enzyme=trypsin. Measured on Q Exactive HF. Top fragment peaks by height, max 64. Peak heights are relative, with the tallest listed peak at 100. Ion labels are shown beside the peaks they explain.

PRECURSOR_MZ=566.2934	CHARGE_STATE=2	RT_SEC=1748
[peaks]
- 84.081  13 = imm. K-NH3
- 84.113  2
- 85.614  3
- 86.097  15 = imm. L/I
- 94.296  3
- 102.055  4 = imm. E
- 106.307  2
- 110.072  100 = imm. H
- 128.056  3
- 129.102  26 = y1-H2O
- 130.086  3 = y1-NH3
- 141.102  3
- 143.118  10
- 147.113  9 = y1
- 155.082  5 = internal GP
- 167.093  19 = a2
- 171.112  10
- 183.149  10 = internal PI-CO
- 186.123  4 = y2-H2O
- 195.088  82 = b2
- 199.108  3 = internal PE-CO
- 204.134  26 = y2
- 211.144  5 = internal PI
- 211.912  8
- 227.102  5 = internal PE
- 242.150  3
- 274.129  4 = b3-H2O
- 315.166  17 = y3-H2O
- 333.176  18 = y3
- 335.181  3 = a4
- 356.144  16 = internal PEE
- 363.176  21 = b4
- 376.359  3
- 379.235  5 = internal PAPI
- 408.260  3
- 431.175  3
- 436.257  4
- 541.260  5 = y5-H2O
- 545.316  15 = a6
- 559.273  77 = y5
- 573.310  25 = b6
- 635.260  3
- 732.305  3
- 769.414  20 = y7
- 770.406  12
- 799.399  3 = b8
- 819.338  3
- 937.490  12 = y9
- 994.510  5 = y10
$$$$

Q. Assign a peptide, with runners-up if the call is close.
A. HGPAPIPEEGK
Match confidence: 99%
Alternatives: none close

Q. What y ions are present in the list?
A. y1, y2, y3, y5, y7, y9 and y10.